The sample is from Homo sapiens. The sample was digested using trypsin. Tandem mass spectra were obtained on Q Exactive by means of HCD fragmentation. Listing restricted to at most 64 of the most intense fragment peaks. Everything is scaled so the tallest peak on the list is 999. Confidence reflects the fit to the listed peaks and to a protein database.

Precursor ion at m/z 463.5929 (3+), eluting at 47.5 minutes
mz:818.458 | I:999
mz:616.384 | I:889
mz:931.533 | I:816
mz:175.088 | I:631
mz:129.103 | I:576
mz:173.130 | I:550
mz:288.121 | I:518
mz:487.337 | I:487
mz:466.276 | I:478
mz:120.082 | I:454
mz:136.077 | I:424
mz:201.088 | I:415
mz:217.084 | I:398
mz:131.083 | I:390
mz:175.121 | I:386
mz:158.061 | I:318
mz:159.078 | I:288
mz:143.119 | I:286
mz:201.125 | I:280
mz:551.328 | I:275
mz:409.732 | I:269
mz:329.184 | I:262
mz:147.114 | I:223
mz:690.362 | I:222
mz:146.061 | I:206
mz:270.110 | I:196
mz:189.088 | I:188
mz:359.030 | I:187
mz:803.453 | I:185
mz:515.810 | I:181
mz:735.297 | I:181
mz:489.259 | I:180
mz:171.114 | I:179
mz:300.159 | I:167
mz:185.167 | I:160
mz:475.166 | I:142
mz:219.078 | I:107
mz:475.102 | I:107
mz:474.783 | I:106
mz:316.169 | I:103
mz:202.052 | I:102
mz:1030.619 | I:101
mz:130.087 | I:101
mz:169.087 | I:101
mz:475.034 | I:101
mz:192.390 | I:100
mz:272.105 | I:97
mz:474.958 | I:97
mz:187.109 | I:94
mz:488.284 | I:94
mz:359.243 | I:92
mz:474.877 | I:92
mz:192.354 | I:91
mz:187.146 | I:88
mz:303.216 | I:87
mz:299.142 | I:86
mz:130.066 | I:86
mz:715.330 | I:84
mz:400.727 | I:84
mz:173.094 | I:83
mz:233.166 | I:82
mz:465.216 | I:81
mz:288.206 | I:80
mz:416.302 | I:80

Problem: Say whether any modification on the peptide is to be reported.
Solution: Reportable modification: yes; oxidation on W7.

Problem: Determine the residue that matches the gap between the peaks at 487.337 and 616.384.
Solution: Spacing 129.047 -> glutamate (E), residue mass 129.043.

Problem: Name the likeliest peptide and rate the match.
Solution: ASEAVLW[Oxidation]EALRK
ID confidence: probable

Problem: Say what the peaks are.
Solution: 147.114 y1, 303.216 y2, 416.302 y3, 487.337 y4, 616.384 y5, 818.458 y6, 409.732 y6++, 466.276 y7++, 1030.619 y8, 515.810 y8++, 551.328 y9++, 159.078 b2, 288.121 b3, 129.103 y1-H2O, 130.087 y1-NH3, 400.727 y6-H2O++, 270.110 b3-H2O, 131.083 a2, 143.119 internal AV-CO, 171.114 internal AV, 173.094 internal EA-CO, 189.088 internal SE-CO, 201.088 internal EA, 217.084 internal SE, 300.159 internal EAV, 316.169 internal LW[Oxidation]

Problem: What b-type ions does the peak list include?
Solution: b2 and b3.

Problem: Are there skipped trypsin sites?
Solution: 1, namely after R11.

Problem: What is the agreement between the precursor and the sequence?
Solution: By calculation the m/z is 463.5893, which means an error of +7.8 ppm.

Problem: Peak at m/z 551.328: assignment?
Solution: That peak, m/z 551.328, is y9++: the last 9 residues (AVLWEALRK), charge 2+.